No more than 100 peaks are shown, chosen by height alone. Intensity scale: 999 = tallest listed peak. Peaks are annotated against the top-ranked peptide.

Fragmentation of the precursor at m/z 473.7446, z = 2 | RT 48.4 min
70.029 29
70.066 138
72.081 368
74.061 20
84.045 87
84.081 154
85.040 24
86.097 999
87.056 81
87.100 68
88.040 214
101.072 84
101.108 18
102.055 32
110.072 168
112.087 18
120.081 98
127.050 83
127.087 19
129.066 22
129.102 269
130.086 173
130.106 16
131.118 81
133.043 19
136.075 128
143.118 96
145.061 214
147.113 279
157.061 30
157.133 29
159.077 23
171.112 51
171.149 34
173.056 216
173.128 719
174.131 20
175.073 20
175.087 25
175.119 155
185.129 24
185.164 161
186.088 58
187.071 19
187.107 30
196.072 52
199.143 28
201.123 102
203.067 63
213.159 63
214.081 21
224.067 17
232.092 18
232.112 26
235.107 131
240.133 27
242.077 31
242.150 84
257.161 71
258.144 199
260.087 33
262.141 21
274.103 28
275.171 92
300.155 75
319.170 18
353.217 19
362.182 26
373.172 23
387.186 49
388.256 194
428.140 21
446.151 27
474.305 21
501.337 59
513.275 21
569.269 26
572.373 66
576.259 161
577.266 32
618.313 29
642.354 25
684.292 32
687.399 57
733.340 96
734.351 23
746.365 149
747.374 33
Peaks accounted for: y1 = 147.113, y2 = 275.171, y3 = 388.256, y4 = 501.337, y5 = 572.373, y6 = 687.399, b2 = 173.056, b3 = 260.087, b5 = 446.151, y1-H2O = 129.102, y1-NH3 = 130.086, y2-H2O = 257.161, y2-NH3 = 258.144, b3-H2O = 242.077, b5-H2O = 428.140, a1 = 88.040, a2 = 145.061, a3 = 232.092, int. SDA = 274.103, int. DAI = 300.155, int. SDAI = 387.186, imm(Q-NH3) = 84.045, imm(K-NH3) = 84.081, imm(L/I) = 86.097, imm(Q) = 101.072, imm(K) = 101.108, imm(L/I) isotope = 87.100, y1-H2O isotope = 130.106
Proposed sequence: DGSDAILQK
Probability correct: 99%
Modifications: none; Precursor error: -2.2 ppm; Matched intensity: 48%; Observed mass: 945.475 Da

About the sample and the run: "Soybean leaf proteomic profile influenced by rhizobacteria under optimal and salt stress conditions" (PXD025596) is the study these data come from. The sample derives from Glycine max. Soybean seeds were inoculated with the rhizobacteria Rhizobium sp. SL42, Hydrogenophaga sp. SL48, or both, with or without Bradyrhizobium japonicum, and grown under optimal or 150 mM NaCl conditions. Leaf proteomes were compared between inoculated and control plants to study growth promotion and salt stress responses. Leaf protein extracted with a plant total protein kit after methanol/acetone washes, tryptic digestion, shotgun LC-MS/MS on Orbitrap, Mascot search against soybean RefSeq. Recorded for this sample: material: leaf; setting: growth chamber, vermiculite; time: 28 days after planting. Peptides were generated by digestion with trypsin. Data were collected on Q Exactive HF.